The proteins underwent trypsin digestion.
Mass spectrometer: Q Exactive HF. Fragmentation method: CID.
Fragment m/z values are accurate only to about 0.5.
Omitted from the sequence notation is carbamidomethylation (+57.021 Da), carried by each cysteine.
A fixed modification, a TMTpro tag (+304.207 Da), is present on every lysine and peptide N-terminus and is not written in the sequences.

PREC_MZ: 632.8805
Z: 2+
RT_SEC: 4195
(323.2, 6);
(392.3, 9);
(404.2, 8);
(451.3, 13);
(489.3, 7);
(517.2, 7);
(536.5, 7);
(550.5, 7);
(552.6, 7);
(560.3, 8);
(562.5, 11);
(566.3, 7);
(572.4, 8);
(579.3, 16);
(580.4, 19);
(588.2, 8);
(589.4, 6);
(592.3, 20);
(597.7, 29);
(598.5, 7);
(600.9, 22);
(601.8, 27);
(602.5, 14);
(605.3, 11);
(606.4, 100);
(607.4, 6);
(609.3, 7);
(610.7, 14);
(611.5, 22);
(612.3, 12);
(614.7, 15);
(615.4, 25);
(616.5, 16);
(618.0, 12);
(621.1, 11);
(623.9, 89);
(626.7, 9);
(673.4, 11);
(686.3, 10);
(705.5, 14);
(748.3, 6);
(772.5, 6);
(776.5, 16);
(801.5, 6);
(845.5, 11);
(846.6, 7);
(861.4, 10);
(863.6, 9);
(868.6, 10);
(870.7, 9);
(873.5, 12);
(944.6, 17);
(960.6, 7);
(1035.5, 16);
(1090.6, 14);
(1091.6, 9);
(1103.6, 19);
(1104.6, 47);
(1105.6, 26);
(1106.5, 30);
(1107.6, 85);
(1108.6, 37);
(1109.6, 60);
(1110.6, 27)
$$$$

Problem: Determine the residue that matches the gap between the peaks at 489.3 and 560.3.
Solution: They sit 71.0 apart, and that matches alanine (A) (residue mass 71.0).

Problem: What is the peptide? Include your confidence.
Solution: STVLASVQR, 99%

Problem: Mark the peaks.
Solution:
* 392.3 = b1
* 489.3 = y4
* 560.3 = y5
* 592.3 = b3
* 623.9 = precursor-H2O^2+
* 673.4 = y6
* 705.5 = b4
* 772.5 = y7
* 776.5 = b5
* 845.5 = b6-H2O
* 846.6 = b6-H2O 13C
* 863.6 = b6
* 873.5 = y8
* 944.6 = b7-H2O
* 1090.6 = b8
* 1091.6 = b8 13C